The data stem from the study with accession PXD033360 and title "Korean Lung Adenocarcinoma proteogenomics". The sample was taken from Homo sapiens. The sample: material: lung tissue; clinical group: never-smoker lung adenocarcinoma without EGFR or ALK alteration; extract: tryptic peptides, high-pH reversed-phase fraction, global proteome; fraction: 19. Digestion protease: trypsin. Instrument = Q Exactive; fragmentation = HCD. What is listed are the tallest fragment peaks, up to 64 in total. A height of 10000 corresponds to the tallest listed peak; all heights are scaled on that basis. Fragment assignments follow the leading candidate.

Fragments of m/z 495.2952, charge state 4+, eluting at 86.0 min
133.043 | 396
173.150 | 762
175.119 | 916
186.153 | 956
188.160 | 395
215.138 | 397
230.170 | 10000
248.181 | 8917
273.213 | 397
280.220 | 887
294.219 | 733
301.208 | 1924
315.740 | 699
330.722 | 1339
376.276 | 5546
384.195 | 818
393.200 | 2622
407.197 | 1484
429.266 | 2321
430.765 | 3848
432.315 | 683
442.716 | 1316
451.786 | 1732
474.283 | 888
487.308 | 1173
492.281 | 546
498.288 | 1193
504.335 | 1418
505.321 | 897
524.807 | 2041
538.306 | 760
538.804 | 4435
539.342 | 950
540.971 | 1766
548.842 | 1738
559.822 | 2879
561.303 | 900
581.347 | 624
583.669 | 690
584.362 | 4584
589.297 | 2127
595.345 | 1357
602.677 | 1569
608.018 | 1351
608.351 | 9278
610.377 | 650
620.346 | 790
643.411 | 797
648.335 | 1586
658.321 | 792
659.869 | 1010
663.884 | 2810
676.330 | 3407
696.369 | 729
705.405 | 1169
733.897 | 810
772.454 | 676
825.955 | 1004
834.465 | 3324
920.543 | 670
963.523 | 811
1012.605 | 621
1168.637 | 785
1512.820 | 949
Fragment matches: 376.276 [y1]; 504.335 [y2]; 330.722 [y3(2+)]; 451.786 [y5(2+)]; 559.822 [y7(2+)]; 696.369 [y10(2+)]; 294.219 [b1(2+)]; 430.765 [b4(2+)]; 474.283 [b5(2+)]; 538.804 [b6(2+)]; 595.345 [b7(2+)]; 659.869 [b8(2+)]; 492.281 [b9(3+)]; 487.308 [y2-NH3]; 643.411 [y3-NH3]; 772.454 [y4-NH3]; 230.170 [tag ion]
Proposed peptide: [TMT6plex]-K[TMT6plex]ASDSELERQK[TMT6plex] - 99%
Modifications: a TMT 6/10/11-plex tag on the N-terminus, a TMT 6/10/11-plex tag on K1 and a TMT 6/10/11-plex tag on K11; Mass error: +2.7 ppm; Matched intensity: 34%; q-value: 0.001; Measured neutral mass: 1977.152 Da; Order not fixed by the main ion series: A2-D4